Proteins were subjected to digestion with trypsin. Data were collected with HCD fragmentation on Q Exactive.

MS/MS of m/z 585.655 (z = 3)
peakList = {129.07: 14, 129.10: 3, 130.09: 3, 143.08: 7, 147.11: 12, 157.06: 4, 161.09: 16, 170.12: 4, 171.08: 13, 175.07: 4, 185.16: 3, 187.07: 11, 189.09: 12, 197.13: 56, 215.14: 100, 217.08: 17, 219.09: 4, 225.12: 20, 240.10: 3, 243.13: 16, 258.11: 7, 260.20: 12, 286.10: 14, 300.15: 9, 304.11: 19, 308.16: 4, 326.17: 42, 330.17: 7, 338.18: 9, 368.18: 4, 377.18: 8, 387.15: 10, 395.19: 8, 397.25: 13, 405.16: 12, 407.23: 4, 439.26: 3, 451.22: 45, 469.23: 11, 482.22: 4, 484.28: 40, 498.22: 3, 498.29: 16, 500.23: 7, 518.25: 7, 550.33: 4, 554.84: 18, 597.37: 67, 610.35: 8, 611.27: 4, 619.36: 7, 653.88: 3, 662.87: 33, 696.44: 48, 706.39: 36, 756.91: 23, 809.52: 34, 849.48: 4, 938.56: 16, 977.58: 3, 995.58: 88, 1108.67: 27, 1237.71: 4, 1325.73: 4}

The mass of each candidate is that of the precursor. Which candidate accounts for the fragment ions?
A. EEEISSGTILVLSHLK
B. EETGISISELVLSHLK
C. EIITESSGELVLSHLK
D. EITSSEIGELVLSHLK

Choose D, EITSSEIGELVLSHLK. Ion types: b and y; matched: 7 for A, 8 for B, 12 for C and 19 for D.

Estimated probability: 0.99
Fragment assignments: y1 at 147.11, y2 at 260.20, y3 at 397.25, y4 at 484.28, y5 at 597.37, y6 at 696.44, y7 at 809.52, y8 at 938.56, y9 at 995.58, y9^2 at 498.29, y10 at 1108.67, y10^2 at 554.84, y11 at 1237.71, y11^2 at 619.36, y12^2 at 662.87, y13^2 at 706.39, y14^2 at 756.91, b2 at 243.13, b5 at 518.25, y1-H2O at 129.10, y1-NH3 at 130.09, y9-H2O at 977.58, y11-H2O^2 at 610.35, b2-H2O at 225.12, b3-H2O at 326.17, b5-H2O at 500.23, a2 at 215.14, internal SS-H2O at 157.06, internal TS-CO at 161.09, internal TS-H2O at 171.08, internal SS at 175.07, internal GE at 187.07, internal TS at 189.09, internal SE at 217.08, internal SSE-H2O at 286.10, internal EIG at 300.15, internal SSE at 304.11, internal SEI at 330.17, internal LSH at 338.18, internal TSSE at 405.16